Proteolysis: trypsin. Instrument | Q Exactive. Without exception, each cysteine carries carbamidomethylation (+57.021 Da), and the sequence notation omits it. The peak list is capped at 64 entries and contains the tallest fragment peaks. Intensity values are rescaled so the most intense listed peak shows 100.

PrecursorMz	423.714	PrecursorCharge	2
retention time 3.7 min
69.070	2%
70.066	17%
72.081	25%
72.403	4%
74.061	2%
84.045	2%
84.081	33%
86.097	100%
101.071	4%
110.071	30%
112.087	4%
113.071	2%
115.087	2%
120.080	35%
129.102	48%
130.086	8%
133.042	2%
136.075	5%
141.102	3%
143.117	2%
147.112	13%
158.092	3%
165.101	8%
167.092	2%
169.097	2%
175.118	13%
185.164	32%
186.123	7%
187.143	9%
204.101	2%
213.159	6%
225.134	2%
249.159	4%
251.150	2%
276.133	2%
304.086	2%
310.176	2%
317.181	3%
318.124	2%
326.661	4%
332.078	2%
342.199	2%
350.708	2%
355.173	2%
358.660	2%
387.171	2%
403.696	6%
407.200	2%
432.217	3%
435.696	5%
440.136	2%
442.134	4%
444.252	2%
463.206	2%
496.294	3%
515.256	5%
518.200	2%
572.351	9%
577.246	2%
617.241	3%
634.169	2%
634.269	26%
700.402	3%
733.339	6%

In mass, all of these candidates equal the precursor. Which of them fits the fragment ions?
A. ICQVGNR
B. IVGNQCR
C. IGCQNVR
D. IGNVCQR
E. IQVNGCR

Chosen: B (IVGNQCR).

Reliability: 99%
What each peak is: [(72.081, "immonium V"), (84.045, "immonium Q-NH3"), (86.097, "immonium L/I"), (101.071, "immonium Q"), (112.087, "immonium R-NH3"), (133.042, "immonium C(cam)"), (158.092, "y1-NH3+"), (175.118, "y1+"), (185.164, "a2+"), (213.159, "b2+"), (318.124, "y2-NH3+"), (358.660, "y6-NH3++"), (463.206, "y3+"), (577.246, "y4+"), (617.241, "y5-NH3+"), (634.269, "y5+"), (733.339, "y6+")]